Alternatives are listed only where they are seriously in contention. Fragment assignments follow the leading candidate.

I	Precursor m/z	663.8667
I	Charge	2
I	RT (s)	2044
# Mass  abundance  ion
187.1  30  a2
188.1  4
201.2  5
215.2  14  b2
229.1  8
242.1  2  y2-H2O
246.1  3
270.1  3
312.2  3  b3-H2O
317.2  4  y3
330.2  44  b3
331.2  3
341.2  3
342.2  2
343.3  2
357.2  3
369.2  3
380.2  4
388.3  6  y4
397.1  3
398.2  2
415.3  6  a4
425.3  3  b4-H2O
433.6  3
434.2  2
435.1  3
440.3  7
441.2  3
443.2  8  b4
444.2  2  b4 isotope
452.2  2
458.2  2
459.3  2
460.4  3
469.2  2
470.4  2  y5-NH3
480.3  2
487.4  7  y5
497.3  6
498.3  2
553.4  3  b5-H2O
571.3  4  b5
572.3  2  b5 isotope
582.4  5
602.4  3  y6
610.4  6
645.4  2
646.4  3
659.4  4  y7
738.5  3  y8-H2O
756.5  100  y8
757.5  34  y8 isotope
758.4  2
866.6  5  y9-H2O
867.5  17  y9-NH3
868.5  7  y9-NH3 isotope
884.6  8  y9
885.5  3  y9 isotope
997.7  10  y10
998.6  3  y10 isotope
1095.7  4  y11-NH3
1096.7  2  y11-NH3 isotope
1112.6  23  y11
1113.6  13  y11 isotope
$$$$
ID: TLDLQPGDVAGIK
Conf.: 99%
Runners-up: none
Modified residues: none | Molecular formula: C58H99N15O20 | Mass error: -0.2 ppm | Intensity explained: 78%

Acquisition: Peptides were produced with trypsin as the protease. Which instrument and fragmentation? Orbitrap Fusion Lumos and HCD. Expect fragment mass errors of up to 0.5 m/z.